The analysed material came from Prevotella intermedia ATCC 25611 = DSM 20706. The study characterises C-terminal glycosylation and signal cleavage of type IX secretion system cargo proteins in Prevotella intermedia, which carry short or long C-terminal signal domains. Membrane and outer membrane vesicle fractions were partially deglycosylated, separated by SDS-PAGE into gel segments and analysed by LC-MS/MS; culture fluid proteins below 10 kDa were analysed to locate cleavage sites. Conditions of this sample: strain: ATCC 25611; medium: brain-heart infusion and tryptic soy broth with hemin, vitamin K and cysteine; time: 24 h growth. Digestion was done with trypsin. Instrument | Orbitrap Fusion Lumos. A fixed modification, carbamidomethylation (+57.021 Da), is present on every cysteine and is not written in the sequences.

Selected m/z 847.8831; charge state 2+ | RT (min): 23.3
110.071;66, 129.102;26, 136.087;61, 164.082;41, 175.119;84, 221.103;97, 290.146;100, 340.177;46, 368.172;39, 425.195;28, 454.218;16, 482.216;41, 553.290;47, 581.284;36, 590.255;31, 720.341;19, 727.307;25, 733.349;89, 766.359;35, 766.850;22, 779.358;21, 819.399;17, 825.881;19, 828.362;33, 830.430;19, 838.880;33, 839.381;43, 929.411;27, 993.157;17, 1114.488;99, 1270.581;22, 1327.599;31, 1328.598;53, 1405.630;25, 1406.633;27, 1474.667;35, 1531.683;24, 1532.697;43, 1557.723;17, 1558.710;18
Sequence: [+26.0157]-HGFGGVGQTTHGQDDR
Est. probability: 0.90
Modified residues: an acetaldehyde adduct on the N-terminus; Monoisotopic mass: 1693.7557 Da; Mass error: -2.4 ppm; Share of listed intensity explained: 79%; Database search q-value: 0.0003; Taxon: Prevotella intermedia; Order not shown by the fragments: G7-Q8, G12-D14
Assigned peaks:
m/z 290.146: y2
m/z 1114.488: y10
m/z 221.103: b2
m/z 175.119: y1
m/z 110.071: imm(H)
m/z 136.087: a1
m/z 553.290: a6
m/z 340.177: a3
m/z 839.381: precursor-NH3++
m/z 1532.697: y15 13C
m/z 164.082: b1
m/z 482.216: b5
m/z 368.172: b3
m/z 581.284: b6
m/z 766.359: b8
m/z 1474.667: y14
m/z 838.880: precursor-H2O++
m/z 828.362: y7
m/z 590.255: y5
m/z 1327.599: y13
m/z 425.195: b4
m/z 929.411: y8
m/z 1406.633: b14 13C
m/z 727.307: y6
m/z 1405.630: b14
m/z 1531.683: y15
m/z 1270.581: y12
m/z 454.218: a5